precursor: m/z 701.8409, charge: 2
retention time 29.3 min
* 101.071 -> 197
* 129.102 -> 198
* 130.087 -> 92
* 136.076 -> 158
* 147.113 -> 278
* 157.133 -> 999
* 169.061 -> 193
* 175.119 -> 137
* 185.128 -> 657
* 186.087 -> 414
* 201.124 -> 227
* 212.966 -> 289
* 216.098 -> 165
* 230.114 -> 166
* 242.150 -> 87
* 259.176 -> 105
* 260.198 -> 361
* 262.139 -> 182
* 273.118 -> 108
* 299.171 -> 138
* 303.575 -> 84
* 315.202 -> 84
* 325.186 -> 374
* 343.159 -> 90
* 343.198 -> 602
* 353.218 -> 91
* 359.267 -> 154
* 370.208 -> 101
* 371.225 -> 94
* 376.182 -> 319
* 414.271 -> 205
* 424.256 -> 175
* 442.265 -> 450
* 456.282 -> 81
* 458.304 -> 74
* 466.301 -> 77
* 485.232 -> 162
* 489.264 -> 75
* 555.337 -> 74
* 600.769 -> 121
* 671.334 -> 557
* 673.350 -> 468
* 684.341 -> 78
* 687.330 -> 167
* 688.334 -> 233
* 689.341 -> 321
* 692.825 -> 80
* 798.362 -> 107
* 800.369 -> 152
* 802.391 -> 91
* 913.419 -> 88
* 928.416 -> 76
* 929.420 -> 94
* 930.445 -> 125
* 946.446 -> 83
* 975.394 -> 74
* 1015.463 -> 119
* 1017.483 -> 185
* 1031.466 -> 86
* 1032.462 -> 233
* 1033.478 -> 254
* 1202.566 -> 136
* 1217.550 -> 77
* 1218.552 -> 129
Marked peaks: 147.11 [y1]; 262.14 [y2]; 376.18 [y3]; 489.26 [y4]; 689.34 [y6]; 946.45 [y8]; 1033.48 [y9]; 1218.55 [y11]; 185.13 [b2]; 242.15 [b3]; 370.21 [b4]; 129.10 [y1-18]; 130.09 [y1-17]; 671.33 [y6-18]; 929.42 [y8-17]; 1015.46 [y9-18]; 157.13 [a2]; 273.12 [internal GQS]; 299.17 [internal LGQ]; 343.16 [internal LND]; 101.07 [immonium Q]
Top hit: ALGQSQEP(+15.99)SLNDK
ID confidence: 0.30
Next best: none

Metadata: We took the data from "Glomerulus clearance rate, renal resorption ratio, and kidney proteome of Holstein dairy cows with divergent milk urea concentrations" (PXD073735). Source species: Bos taurus. Experimental condition: strain: German Holstein; material: kidney cortex and medulla; medium: total mixed ration, 15% crude protein. Digestion was done with trypsin. Spectra from Q Exactive HF.